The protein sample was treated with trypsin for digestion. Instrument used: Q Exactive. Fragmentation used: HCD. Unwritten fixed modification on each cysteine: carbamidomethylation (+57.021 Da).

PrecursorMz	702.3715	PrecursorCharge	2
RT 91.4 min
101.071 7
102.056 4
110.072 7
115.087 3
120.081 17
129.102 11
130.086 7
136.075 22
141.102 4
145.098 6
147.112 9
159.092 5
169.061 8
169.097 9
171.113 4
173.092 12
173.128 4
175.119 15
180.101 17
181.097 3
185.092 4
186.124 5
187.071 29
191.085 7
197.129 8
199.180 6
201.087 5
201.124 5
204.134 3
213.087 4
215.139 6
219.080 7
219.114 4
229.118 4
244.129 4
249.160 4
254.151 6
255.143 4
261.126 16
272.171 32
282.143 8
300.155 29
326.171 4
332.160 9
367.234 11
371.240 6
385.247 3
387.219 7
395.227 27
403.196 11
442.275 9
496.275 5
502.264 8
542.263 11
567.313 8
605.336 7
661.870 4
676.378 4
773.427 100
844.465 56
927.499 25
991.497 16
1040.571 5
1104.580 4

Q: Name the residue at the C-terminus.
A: Arginine [R].

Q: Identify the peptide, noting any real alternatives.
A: EGLLM[Oxidation]APAYAVPR
Confidence: 0.99
Other possibilities: none found

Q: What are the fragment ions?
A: a1 102.056, immonium Y 136.075, internal-AP-CO 141.102, b2-H2O 169.061, internal-AP 169.097, internal-GL 171.113, y1 175.119, b2 187.071, internal-M[Oxidation]A-CO 191.085, internal-VP 197.129, internal-M[Oxidation]A 219.080, y2-NH3 255.143, internal-LM[Oxidation] 261.126, y2 272.171, b3-H2O 282.143, b3 300.155, internal-LM[Oxidation]A 332.160, y3 371.240, y7++ 387.219, b4-H2O 395.227, internal-APAY 403.196, y4 442.275, b5-CH4SO 496.275, internal-PAYAV 502.264, b5-H2O 542.263, b6-CH4SO 567.313, y5 605.336, y6 676.378, y7 773.427, y8 844.465, y9-CH4SO 927.499, y9 991.497, y10 1104.580

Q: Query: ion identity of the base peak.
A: m/z 773.427 is identified as y7, representing the last 7 residues (PAYAVPR), charge 1+.

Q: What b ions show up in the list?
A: b2 and b3.